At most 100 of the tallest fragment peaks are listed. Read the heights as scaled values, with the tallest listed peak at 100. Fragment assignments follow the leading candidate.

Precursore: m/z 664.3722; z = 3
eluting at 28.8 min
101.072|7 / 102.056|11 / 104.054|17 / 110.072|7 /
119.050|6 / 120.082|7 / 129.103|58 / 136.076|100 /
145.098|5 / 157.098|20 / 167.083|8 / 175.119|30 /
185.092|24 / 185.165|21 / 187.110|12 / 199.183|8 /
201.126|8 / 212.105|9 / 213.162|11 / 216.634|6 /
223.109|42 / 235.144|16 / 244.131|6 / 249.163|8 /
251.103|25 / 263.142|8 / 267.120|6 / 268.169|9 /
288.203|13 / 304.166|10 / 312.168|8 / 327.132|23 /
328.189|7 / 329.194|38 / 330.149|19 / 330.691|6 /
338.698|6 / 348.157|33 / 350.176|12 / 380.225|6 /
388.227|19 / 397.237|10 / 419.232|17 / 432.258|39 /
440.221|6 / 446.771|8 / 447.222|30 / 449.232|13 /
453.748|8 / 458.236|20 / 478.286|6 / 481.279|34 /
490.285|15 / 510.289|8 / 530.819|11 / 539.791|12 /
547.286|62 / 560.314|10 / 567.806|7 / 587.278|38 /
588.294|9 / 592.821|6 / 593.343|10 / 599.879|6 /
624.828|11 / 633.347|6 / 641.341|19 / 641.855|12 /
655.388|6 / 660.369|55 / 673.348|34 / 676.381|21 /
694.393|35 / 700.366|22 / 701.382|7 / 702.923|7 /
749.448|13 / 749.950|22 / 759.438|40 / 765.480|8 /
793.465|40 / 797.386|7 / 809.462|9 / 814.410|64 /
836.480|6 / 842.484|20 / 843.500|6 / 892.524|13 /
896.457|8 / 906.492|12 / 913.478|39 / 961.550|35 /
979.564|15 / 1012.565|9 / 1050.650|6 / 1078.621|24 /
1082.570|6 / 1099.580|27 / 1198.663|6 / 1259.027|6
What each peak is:
- 102.056: immonium E
- 175.119: y1
- 312.168: y3-NH3
- 329.194: y3
- 338.698: b6-H2O²⁺
- 388.227: b7-H2O²⁺
- 397.237: b7²⁺
- 440.221: y4-H2O
- 446.771: b8²⁺
- 458.236: y4
- 481.279: b9-H2O²⁺
- 490.285: b9²⁺
- 530.819: b10-H2O²⁺
- 587.278: y5
- 593.343: b5
- 676.381: b6-H2O
- 694.393: b6
- 700.366: y6
- 702.923: b13²⁺
- 793.465: b7
- 797.386: y7-NH3
- 814.410: y7
- 892.524: b8
- 896.457: y8-NH3
- 913.478: y8
- 961.550: b9-H2O
- 979.564: b9
- 1078.621: b10
- 1082.570: y10-NH3
- 1099.580: y10
- 1198.663: y11
Call: RIPPETVVSVVNLEEPGR [99%]
Error: +5.0 ppm | Matched intensity: 36% | Cleavages seen: 12 of 17 | Order taken from the database: R1-E5, P16-G17

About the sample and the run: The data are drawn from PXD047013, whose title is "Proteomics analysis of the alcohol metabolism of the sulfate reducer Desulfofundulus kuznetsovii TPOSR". Sample species: Desulfofundulus sp. TPOSR. The sample: strain: TPOSR (DSM 110707); genome: GCF_011393055.1; material: cells; treatment: lactate (20 mM) as electron donor; time: mid-exponential phase. The enzyme used for digestion was trypsin. Data were collected with HCD fragmentation on Orbitrap Exploris 480.